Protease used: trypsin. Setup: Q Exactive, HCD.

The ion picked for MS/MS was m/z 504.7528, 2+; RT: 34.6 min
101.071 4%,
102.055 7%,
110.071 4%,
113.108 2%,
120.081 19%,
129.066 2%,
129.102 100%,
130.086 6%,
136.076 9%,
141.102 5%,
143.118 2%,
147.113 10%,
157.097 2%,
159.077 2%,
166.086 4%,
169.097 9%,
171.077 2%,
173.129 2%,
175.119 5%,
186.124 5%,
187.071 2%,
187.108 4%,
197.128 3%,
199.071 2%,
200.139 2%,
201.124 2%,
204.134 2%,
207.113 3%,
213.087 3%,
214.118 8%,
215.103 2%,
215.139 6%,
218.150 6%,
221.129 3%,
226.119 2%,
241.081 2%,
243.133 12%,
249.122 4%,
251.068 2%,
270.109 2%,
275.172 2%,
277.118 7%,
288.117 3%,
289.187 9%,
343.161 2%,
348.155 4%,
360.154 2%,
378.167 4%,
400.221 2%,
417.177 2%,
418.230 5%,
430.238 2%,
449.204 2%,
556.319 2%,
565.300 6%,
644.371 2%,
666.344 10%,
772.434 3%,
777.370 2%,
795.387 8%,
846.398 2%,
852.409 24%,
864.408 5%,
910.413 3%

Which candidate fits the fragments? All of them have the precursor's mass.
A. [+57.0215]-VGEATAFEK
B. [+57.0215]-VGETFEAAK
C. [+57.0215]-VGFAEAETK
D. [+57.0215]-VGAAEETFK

[+57.0215]-VGETFEAAK, labeled B. Looking at matched b and y ions, we get 7 for A, 11 for B, 5 for C and 5 for D.

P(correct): 85%
Peak annotations:
mz,ion
129.10,a1
852.41,y8
120.08,immonium F
147.11,y1
666.34,y6
289.19,y3
214.12,b2
795.39,y7
277.12,internal FE
102.06,immonium E
130.09,y1-NH3
218.15,y2
565.30,y5
418.23,y4
186.12,a2
378.17,internal ETF
348.16,internal FEA
249.12,internal TF
221.13,internal TF-CO
288.12,internal GET
187.07,internal GE
400.22,y4-H2O
777.37,y7-H2O
159.08,internal GE-CO
343.16,b3
360.15,internal ETF-H2O
449.20,internal TFEA
270.11,internal GET-H2O
200.14,y2-H2O
157.10,b1
201.12,y2-NH3